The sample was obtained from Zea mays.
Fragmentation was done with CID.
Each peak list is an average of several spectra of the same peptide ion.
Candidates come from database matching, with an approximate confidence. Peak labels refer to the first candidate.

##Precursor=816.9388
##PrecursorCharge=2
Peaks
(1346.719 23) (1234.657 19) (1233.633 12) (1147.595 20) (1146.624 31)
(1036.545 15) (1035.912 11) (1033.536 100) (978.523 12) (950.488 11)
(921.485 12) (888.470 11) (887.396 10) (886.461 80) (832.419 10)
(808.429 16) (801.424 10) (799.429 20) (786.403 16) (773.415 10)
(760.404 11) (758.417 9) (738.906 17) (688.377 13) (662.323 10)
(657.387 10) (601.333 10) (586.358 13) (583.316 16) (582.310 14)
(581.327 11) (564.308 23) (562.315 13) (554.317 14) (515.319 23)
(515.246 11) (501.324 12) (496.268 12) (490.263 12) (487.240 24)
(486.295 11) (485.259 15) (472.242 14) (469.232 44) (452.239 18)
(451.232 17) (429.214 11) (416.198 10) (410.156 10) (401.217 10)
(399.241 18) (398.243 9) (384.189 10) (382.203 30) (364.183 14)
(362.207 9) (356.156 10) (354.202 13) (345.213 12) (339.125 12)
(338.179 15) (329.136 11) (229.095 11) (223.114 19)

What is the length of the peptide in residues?
Number of residues: 17.

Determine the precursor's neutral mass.
1631.863 Da, from (m/z − 1.00728) × 2.

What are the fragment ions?
345.213 y3 | 515.319 y5 | 586.358 y6 | 758.417 y8 | 886.461 y10 | 1033.536 y11 | 1146.624 y12 | 1233.633 y13 | 1346.719 y14 | 487.240 b5 | 382.203 b4-H2O | 469.232 b5-H2O | 582.310 b6-H2O | 583.316 b6-NH3 | 801.424 b8-NH3 | 808.429 precursor-NH3²⁺

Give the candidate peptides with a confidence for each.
{"NATLSIFAGGDAAVVAR": "confident"}

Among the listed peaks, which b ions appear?
b5.